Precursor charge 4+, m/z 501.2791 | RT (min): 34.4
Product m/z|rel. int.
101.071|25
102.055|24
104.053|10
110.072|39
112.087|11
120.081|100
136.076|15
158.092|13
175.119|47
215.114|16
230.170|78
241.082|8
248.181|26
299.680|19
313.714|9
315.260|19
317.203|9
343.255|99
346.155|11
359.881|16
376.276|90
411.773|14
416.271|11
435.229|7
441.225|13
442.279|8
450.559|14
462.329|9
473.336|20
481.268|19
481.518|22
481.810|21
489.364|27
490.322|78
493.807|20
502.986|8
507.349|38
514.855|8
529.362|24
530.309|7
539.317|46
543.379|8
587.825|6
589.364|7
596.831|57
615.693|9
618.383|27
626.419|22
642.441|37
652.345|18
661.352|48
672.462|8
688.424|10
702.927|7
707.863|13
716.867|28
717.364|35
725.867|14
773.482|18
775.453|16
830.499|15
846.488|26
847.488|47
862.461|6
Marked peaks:
101.071 imm. Q
102.055 imm. E
104.053 imm. M
110.072 imm. H
120.081 imm. F
230.170 tag ion
313.714 y3^2+
315.260 a1
343.255 b1
376.276 y1
411.773 y5^2+
462.329 a2
489.364 y2
490.322 b2
618.383 b3
626.419 y3
Ranking:
- [TMT6plex]-LFQEDNGM[Oxidation]PVHLK[TMT6plex], 99%
Modified residues: a TMT 6/10/11-plex tag on the N-terminus, oxidation on M8 and a TMT 6/10/11-plex tag on K13
Elemental formula: C84[13C]8H146N20[15N]2O25S
Precursor error: +5.7 ppm
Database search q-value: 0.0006
Order taken from the database: E4-M8, P9-V10

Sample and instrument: The sample analysed here came from Rattus norvegicus. Experimental condition: material: adenohypophysis; multiplexed conditions: negative control and GnRH (gonadorelin) treated. Protein cleavage by trypsin. The mass spectrometer used was Q Exactive HF, with HCD as the fragmentation method.